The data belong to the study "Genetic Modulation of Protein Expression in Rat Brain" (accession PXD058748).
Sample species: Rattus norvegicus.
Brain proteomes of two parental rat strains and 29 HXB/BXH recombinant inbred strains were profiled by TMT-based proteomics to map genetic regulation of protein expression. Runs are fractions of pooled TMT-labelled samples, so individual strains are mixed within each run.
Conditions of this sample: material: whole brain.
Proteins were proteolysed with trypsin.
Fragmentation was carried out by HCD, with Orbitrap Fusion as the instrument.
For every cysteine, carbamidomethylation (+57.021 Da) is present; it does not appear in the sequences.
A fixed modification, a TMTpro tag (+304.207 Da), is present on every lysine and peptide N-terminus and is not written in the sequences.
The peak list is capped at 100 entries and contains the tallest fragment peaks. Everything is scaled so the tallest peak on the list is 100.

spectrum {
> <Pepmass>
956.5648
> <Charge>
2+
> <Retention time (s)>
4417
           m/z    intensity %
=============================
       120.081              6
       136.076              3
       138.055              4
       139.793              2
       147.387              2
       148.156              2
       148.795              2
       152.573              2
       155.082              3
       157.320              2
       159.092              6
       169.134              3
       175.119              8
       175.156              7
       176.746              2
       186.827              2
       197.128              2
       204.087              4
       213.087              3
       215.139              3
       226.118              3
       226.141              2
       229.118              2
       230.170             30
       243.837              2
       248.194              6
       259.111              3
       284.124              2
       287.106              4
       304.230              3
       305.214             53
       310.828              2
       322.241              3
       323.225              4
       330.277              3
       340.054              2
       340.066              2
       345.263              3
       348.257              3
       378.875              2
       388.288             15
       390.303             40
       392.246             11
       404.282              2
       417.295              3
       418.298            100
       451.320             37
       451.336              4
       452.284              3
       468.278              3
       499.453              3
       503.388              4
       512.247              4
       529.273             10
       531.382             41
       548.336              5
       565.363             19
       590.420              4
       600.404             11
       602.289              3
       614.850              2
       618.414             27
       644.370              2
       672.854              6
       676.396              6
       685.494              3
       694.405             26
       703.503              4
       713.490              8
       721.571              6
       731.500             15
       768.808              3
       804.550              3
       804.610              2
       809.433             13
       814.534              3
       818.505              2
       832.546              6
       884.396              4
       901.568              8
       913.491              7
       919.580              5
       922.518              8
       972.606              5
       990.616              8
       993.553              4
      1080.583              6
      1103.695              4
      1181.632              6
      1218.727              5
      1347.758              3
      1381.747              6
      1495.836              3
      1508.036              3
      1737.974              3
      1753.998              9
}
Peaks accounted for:
y1 +K 451.320
y2 +N 565.363
y3 +E 694.405
y4 +D 809.433
y5 +L 922.518
y6 +A 993.553
y7 +S 1080.583
y8 +T 1181.632
y10 +SL 1381.747
b1 +L 418.298
b2 +I 531.382
b3 +S 618.414
b4 +L 731.500
b5 +T 832.546
b6 +S 919.580
b7 +A 990.616
b8 +L 1103.695
b9 +D 1218.727
b10 +E 1347.758
y2-NH3 548.336
y3-H2O 676.396
b3-H2O 600.404
b4-H2O 713.490
b5-H2O 814.534
b6-H2O 901.568
b7-H2O 972.606
a1 390.303
a2 503.388
a3 590.420
a4 703.503
a5 804.550
int(LT-H2O) 197.128
int(LT) 215.139
int(LD) 229.118
whole tag 305.214
Match: LISLTSALDENK
Confidence: 0.99
Chemical formula: C72[13C]14H148N16[15N]4O27 | Calculated monoisotopic mass: 1911.1174 Da | Cleavages seen: 11 of 11 | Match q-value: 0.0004 | Organism: Rattus norvegicus | Observed mass: 1911.115 Da